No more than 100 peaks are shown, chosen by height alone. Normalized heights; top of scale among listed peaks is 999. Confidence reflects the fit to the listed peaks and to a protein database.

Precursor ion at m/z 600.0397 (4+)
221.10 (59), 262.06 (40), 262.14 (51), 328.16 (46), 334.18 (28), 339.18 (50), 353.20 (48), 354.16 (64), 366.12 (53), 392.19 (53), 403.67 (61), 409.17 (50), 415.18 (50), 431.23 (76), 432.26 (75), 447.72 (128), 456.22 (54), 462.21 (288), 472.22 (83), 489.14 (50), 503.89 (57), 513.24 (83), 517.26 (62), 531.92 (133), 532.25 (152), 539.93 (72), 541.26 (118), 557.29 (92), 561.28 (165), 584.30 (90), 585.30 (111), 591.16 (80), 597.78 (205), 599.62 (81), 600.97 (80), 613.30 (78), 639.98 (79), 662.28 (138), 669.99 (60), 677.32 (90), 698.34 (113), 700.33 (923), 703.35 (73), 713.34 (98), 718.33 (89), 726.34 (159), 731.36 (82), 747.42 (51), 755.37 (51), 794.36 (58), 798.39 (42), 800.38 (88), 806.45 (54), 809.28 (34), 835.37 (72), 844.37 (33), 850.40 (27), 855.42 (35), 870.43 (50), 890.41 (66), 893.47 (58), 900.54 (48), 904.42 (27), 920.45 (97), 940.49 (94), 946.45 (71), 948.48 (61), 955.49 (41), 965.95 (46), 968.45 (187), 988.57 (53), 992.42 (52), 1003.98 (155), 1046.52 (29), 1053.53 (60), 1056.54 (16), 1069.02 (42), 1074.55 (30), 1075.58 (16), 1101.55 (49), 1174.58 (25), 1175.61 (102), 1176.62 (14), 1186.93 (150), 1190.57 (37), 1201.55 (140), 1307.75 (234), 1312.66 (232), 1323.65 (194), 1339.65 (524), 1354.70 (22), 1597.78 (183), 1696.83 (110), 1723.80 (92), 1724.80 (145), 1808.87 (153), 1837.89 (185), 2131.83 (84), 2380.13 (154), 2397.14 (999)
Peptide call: AREDLDVFKEHHDMLVAEDK
Chance of being right: 99%
Modifications: none | Elemental formula: C103H161N29O35S | Theoretical neutral mass: 2396.1431 Da | Precursor mass error: -5.6 ppm | Share of listed intensity explained: 38% | Source protein: Cilia- and flagella-associated protein 43 (Cfap43, E9Q7R9) | Residues the ladder does not order: A1-D4, V7-F8, D13-M14, D19-K20
Assignments: y2 = 262.14, y4 = 462.21, y5 = 561.28, y8 = 920.45, y10(2+) = 597.78, y12(2+) = 726.34, b4 = 472.22, b5 = 585.30, b6 = 700.33, b8 = 946.45, b9 = 1074.55, b14 = 1723.80, b16(2+) = 968.45, b17(2+) = 1003.98, b3-H2O = 339.18, b9-H2O = 1056.54, b11-NH3 = 1323.65, p = 2397.14, b14 iso1 = 1724.80

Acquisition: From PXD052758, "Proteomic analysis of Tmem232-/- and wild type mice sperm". Taxonomy: Mus musculus. Conditions of this sample: material: sperm from caudal epididymis; time: 8 weeks old; multiplexed genotypes: Tmem232 knockout and wild type. Digestion: trypsin. Analysis was carried out on timsTOF Pro. Fragments with a clear isotope pattern were recalculated as singly charged ions.